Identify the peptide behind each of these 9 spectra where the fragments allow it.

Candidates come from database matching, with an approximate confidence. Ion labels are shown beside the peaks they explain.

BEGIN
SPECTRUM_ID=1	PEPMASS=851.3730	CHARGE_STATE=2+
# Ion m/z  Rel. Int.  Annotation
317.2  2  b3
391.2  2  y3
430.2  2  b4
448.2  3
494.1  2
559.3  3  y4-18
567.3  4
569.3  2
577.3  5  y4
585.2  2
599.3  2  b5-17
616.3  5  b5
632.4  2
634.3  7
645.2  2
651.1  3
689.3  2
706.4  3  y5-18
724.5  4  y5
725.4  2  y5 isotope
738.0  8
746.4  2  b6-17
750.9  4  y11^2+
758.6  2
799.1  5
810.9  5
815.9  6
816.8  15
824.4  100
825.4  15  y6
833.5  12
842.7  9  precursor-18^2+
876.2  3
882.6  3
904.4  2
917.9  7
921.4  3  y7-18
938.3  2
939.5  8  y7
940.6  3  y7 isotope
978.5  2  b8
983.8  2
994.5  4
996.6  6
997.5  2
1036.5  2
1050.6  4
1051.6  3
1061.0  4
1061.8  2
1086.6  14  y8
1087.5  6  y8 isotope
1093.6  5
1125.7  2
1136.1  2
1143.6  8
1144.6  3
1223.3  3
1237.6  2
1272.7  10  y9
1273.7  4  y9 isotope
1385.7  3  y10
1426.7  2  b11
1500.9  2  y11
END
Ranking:
#1 NSDLE(+57.02)FNTFWDEK [0.65]
#2 NSDLEFNTFWD(+57.02)EK [0.20]
These differ only in where the modification sits.

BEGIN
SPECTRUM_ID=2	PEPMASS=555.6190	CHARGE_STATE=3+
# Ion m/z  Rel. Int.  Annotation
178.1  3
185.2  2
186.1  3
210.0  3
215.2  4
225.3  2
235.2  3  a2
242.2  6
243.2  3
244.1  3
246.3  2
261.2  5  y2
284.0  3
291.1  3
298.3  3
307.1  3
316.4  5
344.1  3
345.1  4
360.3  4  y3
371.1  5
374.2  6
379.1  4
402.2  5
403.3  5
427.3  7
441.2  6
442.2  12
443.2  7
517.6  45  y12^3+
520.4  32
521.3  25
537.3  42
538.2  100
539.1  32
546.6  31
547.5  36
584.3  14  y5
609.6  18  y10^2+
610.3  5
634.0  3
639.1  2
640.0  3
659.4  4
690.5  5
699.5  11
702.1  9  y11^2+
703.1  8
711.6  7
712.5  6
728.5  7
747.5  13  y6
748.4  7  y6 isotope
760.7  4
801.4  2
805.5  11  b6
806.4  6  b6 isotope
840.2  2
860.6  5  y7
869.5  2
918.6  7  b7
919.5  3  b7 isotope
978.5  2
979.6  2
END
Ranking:
#1 DFK(+57.02)PPYIYSHVNK [0.25]
#2 D(+57.02)FKPPYIYSHVNK [0.10]
These differ only in where the modification sits.

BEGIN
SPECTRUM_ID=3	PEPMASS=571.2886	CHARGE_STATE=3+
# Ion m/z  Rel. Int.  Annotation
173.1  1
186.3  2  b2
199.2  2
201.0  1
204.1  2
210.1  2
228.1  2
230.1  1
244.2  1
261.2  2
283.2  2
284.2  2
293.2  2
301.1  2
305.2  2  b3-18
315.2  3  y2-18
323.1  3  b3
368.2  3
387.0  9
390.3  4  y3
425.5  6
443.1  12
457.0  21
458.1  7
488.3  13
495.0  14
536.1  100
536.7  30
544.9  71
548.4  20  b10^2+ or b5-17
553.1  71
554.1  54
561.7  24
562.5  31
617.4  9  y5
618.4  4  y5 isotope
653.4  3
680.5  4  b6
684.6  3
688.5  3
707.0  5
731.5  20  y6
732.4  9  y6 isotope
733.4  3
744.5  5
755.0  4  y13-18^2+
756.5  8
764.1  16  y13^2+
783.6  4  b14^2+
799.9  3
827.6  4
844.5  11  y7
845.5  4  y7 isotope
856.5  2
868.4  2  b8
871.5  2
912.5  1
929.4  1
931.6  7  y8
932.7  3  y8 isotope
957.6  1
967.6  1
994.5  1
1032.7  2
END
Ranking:
#1 GQHKNN(+0.98)TSLNINGWK [0.65]
#2 GQHKN(+0.98)NTSLNINGWK [0.30]
These differ only in where the modification sits.

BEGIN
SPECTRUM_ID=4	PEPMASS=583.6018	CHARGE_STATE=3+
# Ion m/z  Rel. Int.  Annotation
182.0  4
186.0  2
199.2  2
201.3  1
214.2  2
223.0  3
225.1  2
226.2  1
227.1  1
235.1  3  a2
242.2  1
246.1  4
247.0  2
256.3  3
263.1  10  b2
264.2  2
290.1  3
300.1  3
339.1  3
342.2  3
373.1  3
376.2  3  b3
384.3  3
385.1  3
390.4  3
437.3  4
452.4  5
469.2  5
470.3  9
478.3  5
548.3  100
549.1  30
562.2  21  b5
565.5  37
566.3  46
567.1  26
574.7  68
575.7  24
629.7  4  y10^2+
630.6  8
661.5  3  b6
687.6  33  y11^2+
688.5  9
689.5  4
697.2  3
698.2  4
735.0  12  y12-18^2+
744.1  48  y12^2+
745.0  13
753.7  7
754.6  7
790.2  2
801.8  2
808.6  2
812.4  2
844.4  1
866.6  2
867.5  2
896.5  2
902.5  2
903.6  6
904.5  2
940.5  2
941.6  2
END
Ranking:
#1 DM(+15.99)IDAVFEQD(+57.02)SHLR [0.40]
#2 DM(+15.99)IDAVFEQDSH(+57.02)LR [0.30]
These differ only in where the modification sits.

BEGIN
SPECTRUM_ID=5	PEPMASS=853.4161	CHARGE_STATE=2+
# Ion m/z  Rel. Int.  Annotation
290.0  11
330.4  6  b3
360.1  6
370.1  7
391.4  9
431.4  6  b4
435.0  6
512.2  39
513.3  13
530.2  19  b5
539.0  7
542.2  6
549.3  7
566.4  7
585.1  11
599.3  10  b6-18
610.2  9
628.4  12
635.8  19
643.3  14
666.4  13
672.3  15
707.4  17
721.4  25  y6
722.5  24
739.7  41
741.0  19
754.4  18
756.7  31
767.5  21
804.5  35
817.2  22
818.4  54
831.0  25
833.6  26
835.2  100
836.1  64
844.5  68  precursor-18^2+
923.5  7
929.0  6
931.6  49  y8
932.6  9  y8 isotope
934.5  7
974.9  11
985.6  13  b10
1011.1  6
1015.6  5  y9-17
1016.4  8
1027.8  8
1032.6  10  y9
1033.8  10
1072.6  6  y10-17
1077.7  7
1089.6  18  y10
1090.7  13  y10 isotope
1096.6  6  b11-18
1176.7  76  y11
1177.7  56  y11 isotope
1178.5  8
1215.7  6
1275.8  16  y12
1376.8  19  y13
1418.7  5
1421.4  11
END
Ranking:
#1 NSQTVSGTPIT(+27.99)QTESK [0.50]
#2 NSQTVSGTPITQTES(+27.99)K [0.25]
#3 NSQTVSGTPITQT(+27.99)ESK [0.15]
These differ only in where the modification sits.

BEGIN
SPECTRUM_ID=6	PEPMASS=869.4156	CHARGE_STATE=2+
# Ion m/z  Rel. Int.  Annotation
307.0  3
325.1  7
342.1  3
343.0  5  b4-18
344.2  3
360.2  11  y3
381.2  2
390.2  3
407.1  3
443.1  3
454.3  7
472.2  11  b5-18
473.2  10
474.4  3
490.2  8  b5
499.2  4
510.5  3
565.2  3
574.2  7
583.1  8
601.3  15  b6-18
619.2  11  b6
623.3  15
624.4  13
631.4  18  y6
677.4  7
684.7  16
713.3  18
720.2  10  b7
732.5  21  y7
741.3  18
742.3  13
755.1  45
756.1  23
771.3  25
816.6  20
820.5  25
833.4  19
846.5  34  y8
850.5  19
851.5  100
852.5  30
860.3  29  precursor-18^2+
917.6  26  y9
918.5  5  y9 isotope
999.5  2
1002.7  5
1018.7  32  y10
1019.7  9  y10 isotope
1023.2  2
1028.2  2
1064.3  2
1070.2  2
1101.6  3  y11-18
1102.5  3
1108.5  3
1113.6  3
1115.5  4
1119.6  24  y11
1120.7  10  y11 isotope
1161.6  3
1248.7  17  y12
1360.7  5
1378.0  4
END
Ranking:
#1 (+27.99)-SGSTEETTANTGTIGKR [0.45]
#2 S(+27.99)GSTEETTANTGTIGKR [0.20]
#3 SGS(+27.99)TEETTANTGTIGKR [0.20]
#4 SGST(+27.99)EETTANTGTIGKR [0.10]
These differ only in where the modification sits.

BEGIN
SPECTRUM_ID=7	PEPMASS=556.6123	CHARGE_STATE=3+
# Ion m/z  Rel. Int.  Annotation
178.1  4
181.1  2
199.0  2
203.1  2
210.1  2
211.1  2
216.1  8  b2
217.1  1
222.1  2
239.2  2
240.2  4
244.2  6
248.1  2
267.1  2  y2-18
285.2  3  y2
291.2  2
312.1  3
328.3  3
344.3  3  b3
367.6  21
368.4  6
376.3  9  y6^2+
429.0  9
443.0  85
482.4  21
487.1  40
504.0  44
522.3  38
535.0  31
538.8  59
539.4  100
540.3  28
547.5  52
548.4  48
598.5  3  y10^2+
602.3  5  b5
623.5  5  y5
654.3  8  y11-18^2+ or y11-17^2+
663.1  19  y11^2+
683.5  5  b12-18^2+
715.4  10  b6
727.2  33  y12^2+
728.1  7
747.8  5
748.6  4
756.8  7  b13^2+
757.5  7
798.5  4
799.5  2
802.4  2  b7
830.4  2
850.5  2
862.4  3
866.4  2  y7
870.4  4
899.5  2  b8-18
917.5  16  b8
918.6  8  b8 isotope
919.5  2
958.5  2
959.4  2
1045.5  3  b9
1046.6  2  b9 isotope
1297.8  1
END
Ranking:
#1 SQKEEISDQKPIEH [0.99]

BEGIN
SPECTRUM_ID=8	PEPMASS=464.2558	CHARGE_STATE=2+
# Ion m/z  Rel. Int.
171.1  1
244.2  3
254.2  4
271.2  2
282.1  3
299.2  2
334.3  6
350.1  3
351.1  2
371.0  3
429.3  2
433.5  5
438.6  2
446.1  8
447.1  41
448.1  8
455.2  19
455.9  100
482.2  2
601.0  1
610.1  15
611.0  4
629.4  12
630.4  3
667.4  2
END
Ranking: no confident match

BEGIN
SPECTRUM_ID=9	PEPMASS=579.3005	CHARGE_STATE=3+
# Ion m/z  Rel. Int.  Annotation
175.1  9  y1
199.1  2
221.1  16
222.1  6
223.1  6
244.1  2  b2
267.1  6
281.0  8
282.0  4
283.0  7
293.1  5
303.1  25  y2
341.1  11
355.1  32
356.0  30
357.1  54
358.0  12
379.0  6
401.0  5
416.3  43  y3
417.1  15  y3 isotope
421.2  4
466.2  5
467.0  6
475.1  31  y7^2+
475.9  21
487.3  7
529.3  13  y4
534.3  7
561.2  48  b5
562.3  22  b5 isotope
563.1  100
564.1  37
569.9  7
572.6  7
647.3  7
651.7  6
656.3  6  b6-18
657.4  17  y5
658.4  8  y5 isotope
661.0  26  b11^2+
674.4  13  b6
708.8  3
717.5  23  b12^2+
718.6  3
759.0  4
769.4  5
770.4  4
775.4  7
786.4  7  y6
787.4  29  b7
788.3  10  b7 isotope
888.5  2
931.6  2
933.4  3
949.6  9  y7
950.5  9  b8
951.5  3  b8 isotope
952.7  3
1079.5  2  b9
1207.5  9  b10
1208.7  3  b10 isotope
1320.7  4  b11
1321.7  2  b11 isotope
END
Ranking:
#1 (+57.02)-ADTDTLLYEQIIQR [0.30]
#2 ADTD(+57.02)TLLYEQIIQR [0.25]
#3 AD(+57.02)TDTLLYEQIIQR [0.15]
These differ only in where the modification sits.

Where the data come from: This sample is of Saccharomyces cerevisiae origin. The digestion used trypsin. Instrument for these spectra: Orbitrap Fusion. Fragments were measured at unit resolution, so match them within 0.5 m/z.